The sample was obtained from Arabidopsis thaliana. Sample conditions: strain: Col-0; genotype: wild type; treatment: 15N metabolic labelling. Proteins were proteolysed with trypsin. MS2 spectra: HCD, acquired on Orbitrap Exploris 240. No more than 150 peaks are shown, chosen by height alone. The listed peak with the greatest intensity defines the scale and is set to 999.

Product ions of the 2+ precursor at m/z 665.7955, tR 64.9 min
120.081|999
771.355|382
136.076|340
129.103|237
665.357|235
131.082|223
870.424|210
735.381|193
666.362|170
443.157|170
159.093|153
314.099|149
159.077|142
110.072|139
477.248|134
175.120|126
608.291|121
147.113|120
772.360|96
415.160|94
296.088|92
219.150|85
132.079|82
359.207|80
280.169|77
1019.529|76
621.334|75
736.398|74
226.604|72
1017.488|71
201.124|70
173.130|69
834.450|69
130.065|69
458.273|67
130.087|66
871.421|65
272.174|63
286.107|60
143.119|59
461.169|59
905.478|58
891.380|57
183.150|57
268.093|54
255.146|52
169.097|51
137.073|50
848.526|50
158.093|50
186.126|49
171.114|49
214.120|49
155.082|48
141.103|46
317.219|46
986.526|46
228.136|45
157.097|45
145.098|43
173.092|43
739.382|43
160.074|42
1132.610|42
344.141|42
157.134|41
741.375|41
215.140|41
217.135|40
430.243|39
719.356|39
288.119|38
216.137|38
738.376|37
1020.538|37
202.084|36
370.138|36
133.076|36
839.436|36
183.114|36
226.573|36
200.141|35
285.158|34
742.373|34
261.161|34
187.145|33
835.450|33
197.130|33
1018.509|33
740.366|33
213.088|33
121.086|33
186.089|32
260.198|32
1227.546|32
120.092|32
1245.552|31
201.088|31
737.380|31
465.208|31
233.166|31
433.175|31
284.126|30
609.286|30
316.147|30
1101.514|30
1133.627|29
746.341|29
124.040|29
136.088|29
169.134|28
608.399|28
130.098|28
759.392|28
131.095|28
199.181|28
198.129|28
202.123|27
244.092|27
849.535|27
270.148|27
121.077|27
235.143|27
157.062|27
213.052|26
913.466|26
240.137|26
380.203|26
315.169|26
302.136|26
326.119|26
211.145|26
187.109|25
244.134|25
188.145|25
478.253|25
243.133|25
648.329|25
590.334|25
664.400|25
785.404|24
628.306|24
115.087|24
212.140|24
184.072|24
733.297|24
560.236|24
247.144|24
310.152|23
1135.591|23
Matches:
1. DN[Ammonia-loss]TFVYMC[Carbamidomethyl]GLK (confidence 65%)
Precursor neutral mass: 1329.576 Da
Peaks accounted for: 147.113 is y1, 260.198 is y2, 317.219 is y3, 477.248 is y4, 608.291 is y5, 771.355 is y6, 870.424 is y7, 1017.488 is y8, 213.052 is b2, 314.099 is b3, 461.169 is b4, 560.236 is b5, 129.103 is y1-H2O, 130.087 is y1-NH3, 1101.514 is y9-NH3, 296.088 is b3-H2O, 443.157 is b4-H2O, 286.107 is a3, 433.175 is a4, 120.081 is imm. F, 136.076 is imm. Y, 121.086 is imm. F isotope, 478.253 is y4 isotope, 772.360 is y6 isotope, 871.421 is y7 isotope